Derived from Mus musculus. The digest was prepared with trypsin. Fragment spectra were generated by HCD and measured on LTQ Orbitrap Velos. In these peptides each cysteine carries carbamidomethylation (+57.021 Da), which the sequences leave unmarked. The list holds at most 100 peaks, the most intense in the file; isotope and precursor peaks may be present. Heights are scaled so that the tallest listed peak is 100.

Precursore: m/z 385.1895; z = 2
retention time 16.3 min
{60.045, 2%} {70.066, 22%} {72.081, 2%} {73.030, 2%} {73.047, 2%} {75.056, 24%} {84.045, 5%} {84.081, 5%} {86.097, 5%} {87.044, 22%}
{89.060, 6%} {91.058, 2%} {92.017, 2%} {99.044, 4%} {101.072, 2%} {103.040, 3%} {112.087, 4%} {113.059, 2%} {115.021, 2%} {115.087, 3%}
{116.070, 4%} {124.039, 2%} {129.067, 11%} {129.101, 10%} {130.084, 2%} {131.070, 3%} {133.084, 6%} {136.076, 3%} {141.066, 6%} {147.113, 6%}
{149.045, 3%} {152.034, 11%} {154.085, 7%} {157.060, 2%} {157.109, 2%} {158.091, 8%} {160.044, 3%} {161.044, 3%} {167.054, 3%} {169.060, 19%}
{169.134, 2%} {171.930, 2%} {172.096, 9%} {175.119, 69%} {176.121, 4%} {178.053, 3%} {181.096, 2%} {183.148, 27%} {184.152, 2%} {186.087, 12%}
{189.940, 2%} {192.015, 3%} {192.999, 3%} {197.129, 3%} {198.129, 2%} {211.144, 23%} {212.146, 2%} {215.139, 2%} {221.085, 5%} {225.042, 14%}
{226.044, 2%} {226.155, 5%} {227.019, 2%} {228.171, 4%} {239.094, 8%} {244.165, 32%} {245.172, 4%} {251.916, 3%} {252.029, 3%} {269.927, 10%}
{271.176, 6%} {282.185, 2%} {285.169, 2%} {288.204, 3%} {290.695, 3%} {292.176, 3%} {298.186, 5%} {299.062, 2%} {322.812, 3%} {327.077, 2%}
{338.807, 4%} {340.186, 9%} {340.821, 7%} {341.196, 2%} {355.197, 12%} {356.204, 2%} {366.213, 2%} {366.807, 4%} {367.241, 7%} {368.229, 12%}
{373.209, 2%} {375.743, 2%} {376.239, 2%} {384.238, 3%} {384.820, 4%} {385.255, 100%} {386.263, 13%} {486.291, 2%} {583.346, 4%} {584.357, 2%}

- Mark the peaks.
  147.11 (y1 +K) | 244.17 (y2 +P) | 373.21 (y3 +E) | 486.29 (y4 +L) | 169.06 (b2 +(-17.03)-QG) | 129.10 (y1-18) | 130.08 (y1-17) | 226.16 (y2-18) | 355.20 (y3-18) | 152.03 (b2-17) | 84.05 (a1) | 141.07 (a2) | 340.19 (int LEP) | 70.07 (imm. P) | 84.08 (imm. K-17) | 86.10 (imm. L/I) | 101.07 (imm. Q) | 356.20 (y3-18 isotope)

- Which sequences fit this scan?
  (-17.03)-QGDLEPK (0.98)

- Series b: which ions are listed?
  b2.

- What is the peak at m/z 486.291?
  mz=486.291; ion=y4; description=the last 4 residues (LEPK), charge 1+

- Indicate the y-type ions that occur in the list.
  y1, y2, y3 and y4.

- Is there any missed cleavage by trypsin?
  Zero.